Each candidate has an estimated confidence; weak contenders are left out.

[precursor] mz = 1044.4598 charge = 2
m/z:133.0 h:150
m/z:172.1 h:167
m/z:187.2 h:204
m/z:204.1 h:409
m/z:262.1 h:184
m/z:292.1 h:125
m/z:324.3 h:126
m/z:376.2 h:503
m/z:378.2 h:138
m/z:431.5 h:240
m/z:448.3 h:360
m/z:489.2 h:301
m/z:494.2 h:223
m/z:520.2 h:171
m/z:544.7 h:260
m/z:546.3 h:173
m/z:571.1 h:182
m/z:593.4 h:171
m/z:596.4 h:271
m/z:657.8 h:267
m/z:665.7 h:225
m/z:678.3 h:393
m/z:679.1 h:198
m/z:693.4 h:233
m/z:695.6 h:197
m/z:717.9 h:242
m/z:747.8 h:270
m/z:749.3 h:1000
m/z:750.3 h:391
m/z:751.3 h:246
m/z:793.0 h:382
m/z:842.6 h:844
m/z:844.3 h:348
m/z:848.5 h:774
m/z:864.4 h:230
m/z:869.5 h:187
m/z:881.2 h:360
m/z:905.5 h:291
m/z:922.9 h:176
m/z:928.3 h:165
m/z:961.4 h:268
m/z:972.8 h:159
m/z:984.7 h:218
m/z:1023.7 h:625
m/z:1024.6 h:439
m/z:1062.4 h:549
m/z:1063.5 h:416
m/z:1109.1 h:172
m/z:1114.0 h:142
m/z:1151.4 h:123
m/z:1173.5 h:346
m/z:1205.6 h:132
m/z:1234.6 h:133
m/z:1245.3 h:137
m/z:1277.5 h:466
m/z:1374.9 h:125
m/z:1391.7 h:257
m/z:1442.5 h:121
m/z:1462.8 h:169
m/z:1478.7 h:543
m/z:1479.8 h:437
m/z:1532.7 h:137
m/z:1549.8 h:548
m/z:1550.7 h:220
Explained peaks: y2 204.1; y6 678.3; y7 749.3; y8 848.5; y9 961.4; y10 1062.4; y12 1277.5; y13 1391.7; y14 1478.7; y15 1549.8; b3 376.2; y5-18 546.3; y11-17 1173.5; y15-17 1532.7; b8-17 881.2; y7+i 750.3; y10+i 1063.5; y14+i 1479.8; y15+i 1550.7
Call: TNC[+57.0215]YASNSQTLVANAC[+57.0215]EGK
Reliability: secure
Modified residues: carbamidomethylation on C3 and carbamidomethylation on C16
Molecular formula: C83H134N26O33S2
Calculated monoisotopic mass: 2086.9048 Da
Matched intensity: 44%
Bonds covered: 11 of 18
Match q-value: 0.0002
Neutral mass: 2086.905 Da

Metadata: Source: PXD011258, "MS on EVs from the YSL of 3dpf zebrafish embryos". The analysed material came from Danio rerio. The sample was digested using trypsin. Instrument and fragmentation method: LTQ Orbitrap, HCD. Expect fragment mass errors of up to 0.5 m/z.